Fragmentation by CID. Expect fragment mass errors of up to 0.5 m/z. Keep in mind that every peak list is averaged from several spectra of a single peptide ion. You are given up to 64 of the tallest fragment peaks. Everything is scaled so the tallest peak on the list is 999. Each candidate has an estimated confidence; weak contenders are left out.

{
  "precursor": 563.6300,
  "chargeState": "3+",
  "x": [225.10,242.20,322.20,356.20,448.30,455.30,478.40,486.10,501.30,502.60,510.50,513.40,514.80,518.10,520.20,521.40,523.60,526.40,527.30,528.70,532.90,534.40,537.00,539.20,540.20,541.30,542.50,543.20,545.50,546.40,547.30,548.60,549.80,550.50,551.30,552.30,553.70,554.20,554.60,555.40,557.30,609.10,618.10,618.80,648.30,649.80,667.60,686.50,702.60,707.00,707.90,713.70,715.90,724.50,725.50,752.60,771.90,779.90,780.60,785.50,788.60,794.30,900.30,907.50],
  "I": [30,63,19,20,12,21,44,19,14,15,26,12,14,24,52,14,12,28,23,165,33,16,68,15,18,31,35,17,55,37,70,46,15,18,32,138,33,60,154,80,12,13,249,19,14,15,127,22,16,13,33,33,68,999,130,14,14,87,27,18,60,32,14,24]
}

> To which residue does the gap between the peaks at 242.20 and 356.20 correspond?
That is a gap of 114.00, so it matches asparagine (N) (residue mass 114.04).

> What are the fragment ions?
y11 2+ (618.10) | y12 2+ +V (667.60) | y13 2+ +N (724.50) | y14 2+ +Q (788.60) | b2 +IQ (242.20) | b3 +N (356.20) | b4 +V (455.30) | b2-NH3 (225.10)

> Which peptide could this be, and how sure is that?
IQNVTYNAHFGSLPK
Confidence: high, 99%